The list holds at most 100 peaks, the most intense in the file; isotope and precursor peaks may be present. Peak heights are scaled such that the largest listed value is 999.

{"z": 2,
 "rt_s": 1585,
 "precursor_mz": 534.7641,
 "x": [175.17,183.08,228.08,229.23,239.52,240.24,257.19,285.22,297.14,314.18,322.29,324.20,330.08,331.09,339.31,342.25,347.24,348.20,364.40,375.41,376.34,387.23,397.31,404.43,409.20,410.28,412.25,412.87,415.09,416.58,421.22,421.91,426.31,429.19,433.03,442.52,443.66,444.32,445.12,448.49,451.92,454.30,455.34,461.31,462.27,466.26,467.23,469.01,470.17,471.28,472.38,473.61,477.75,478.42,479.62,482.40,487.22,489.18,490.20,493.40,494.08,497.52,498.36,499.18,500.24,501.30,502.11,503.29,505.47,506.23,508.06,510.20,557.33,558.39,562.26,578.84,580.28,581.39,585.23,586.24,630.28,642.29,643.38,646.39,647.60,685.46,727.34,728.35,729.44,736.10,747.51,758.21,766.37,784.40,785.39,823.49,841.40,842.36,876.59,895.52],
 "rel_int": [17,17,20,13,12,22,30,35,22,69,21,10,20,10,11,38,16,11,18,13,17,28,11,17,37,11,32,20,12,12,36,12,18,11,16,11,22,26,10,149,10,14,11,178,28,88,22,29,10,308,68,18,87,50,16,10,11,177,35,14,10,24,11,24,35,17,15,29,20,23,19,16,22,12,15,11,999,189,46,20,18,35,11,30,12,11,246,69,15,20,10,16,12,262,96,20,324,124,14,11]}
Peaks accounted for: -
Top candidate: unknown
Measured neutral mass: 1067.514 Da

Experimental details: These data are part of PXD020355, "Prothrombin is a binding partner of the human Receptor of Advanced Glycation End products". Taxon: Homo sapiens. Recorded for this sample: material: plasma; extract: pull-down eluate, SDS-PAGE gel band, trypsin and chymotrypsin in-gel digest; fraction: gel spot 35. Proteolysis: chymotrypsin. Note that the data were acquired on LTQ Orbitrap with CID fragmentation. Low-resolution MS/MS; allow 0.5 m/z on fragment masses.